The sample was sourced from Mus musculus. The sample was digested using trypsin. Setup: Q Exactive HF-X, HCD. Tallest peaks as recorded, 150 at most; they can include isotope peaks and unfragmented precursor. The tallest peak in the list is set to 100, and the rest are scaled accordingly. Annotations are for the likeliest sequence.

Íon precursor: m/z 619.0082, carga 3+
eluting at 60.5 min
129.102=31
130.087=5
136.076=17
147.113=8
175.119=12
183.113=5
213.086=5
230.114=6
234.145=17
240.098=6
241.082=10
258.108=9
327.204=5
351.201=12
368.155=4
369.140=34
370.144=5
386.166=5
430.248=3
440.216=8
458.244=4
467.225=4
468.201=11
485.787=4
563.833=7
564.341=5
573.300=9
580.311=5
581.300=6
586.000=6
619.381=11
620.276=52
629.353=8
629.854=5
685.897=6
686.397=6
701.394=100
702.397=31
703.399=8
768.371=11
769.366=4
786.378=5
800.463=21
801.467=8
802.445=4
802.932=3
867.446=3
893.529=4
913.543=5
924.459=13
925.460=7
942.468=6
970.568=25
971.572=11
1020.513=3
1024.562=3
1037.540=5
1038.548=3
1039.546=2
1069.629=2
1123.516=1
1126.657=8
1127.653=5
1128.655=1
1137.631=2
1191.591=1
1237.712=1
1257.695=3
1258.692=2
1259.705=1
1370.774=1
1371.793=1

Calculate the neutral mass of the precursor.
Take the m/z, subtract 1.00728, multiply what remains by 3, and you get 1854.003 Da.

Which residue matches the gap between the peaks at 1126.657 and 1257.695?
Difference 131.038, in line with methionine (M) (residue mass 131.040).

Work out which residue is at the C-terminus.
Residue: lysine (K).

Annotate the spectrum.
147.113 y1
234.145 y2
701.394 y6
351.201 y6^2
800.463 y7
913.543 y8
970.568 y9
485.787 y9^2
1069.629 y10
1126.657 y11
563.833 y11^2
1257.695 y12
629.353 y12^2
1370.774 y13
685.897 y13^2
258.108 b2
386.166 b3
786.378 b7
942.468 b9
129.102 y1-H2O
130.087 y1-NH3
240.098 b2-H2O
241.082 b2-NH3
368.155 b3-H2O
369.140 b3-NH3
467.225 b4-H2O
580.311 b5-H2O
768.371 b7-H2O
867.446 b8-H2O
924.459 b9-H2O
1037.540 b10-H2O
802.932 b15-NH3^2
230.114 a2
327.204 internal GVGL
370.144 b3-NH3 13C
629.854 y12^2 13C
686.397 y13^2 13C
702.397 y6 13C
703.399 y6 13C2
801.467 y7 13C
925.460 b9-H2O 13C
971.572 y9 13C
1038.548 b10-H2O 13C
1039.546 b10-H2O 13C2
1127.653 y11 13C
1128.655 y11 13C2
1258.692 y12 13C
1259.705 y12 13C2

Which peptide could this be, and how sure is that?
QEQVLMGVGLVPVRDSK
P(correct): 99%